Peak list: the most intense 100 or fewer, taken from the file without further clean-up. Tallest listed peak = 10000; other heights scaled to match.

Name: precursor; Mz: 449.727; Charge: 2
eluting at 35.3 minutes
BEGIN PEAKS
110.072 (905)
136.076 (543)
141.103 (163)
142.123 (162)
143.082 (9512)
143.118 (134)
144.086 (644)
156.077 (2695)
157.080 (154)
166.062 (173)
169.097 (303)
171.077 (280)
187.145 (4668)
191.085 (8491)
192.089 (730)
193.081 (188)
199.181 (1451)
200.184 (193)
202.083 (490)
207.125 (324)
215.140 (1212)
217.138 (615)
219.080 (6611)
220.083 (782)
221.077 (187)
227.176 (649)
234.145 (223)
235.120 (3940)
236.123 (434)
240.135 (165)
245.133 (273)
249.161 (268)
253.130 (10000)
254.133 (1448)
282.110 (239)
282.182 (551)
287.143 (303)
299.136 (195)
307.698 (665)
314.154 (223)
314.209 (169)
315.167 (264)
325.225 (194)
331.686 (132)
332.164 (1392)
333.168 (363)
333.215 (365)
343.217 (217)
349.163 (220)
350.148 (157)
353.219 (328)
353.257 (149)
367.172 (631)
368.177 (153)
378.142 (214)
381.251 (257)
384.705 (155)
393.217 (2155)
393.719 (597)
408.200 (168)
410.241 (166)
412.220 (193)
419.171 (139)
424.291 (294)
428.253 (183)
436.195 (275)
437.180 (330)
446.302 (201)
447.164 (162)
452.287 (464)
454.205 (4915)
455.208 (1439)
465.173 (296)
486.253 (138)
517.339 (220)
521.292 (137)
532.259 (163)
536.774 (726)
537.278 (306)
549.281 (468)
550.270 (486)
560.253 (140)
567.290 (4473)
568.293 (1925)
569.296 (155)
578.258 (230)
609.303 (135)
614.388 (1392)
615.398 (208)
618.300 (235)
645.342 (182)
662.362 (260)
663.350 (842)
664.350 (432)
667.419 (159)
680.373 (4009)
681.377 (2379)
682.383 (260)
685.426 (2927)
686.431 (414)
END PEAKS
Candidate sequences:
1. SMLLSNPH - almost certain, 99%
Modified residues: none
Backbone bonds with an ion: 6 of 7
Order not fixed by the main ion series: S1-M2
Explained peaks: 253.13 -> y2, 191.09 -> a2, 219.08 -> b2, 454.21 -> y4, 567.29 -> y5, 680.37 -> y6, 235.12 -> y2-H2O, 156.08 -> y1, 681.38 -> y6+i, 568.29 -> y5+i, 199.18 -> internal-LL-CO, 254.13 -> y2+i, 455.21 -> y4+i, 332.16 -> b3, 110.07 -> Imm-H, 663.35 -> y6-NH3, 220.08 -> b2+i, 192.09 -> a2+i, 227.18 -> internal-LL, 367.17 -> y3, 217.14 -> internal-ML-CO, 202.08 -> internal-SN, 549.28 -> y5-H2O, 236.12 -> y2-H2O+i, 664.35 -> y6-NH3+i, 333.17 -> b3+i, 437.18 -> y4-NH3, 436.20 -> y4-H2O, 245.13 -> internal-ML, 315.17 -> internal-LSN, 662.36 -> y6-H2O, 682.38 -> y6+2i, 314.15 -> b3-H2O, 349.16 -> y3-H2O, 299.14 -> internal-SNP, 200.18 -> internal-LL-CO+i, 412.22 -> internal-LSNP, 428.25 -> internal-LLSN, 314.21 -> internal-LLS, 350.15 -> y3-NH3, 569.30 -> y5+2i, 157.08 -> y1+i, 368.18 -> y3+i, 331.69 -> y6-H2O^2

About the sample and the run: Biological source: Homo sapiens. For these spectra the fragmentation method was HCD.